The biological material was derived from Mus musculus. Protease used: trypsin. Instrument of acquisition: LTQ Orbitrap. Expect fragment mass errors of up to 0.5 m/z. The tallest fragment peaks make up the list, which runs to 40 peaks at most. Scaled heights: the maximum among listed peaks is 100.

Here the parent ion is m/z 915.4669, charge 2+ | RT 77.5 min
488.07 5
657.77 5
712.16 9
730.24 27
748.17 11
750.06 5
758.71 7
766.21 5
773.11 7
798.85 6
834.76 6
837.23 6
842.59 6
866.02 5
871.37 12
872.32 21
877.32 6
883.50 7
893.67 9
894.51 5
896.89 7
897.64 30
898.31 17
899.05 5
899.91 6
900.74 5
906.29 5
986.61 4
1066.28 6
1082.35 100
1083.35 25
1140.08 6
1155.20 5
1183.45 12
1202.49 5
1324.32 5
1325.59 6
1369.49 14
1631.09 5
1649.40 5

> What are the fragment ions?
* 488.07 = y4
* 730.24 = b6-H2O
* 748.17 = b6
* 758.71 = y13^2
* 871.37 = y8-NH3
* 906.29 = precursor-H2O^2
* 1082.35 = y10
* 1083.35 = y10+i
* 1183.45 = y11
* 1369.49 = y12

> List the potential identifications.
VTIM[+15.9949]WTPPDSVVSGYR[+6.0201]
Posterior probability: 98%

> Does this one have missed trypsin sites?
None were missed.

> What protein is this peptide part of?
Fibronectin (Fn1, P11276), residues 922 to 937.

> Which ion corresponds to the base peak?
Peak at m/z 1082.35, assigned y10: the last 10 residues (PPDSVVSGYR), charge 1+.

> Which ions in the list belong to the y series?
y4, y10, y11, y12 and y13.